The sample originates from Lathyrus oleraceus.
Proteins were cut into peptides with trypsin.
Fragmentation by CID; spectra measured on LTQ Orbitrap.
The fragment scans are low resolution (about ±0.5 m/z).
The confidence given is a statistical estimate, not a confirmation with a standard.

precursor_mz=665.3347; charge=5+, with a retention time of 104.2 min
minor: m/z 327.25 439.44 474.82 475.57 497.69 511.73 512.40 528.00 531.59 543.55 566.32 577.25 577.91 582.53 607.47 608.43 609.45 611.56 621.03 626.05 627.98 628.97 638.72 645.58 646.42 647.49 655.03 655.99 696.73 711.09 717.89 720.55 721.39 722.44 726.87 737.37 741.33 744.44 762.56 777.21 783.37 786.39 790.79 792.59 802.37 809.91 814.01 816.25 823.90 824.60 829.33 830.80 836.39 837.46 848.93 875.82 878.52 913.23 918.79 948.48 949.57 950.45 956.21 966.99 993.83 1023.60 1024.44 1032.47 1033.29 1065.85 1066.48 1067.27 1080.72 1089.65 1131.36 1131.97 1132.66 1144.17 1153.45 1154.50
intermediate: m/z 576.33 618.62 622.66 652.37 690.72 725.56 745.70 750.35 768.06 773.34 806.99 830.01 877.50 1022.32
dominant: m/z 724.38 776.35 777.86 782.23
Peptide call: VVQVDHSAWMTDEEFAREMIAGVNPHIIK (confidence 99%)
Modifications: none
Chemical formula: C147H228N40O44S2
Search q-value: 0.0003
Observed mass: 3321.637 Da
Order not shown by the fragments: V1-A8, T11-I20, G22-V23, P25-K29
Assignments: 474.82 is y9²⁺; 511.73 is b9²⁺; 607.47 is y5; 608.43 is y5 M+1; 721.39 is y6; 722.44 is y6 M+1; 724.38 is y19³⁺; 768.06 is y20³⁺; 830.01 is y21³⁺; 836.39 is b8; 877.50 is y8; 878.52 is y8 M+1; 948.48 is y9; 1153.45 is b10; 1154.50 is b10 M+1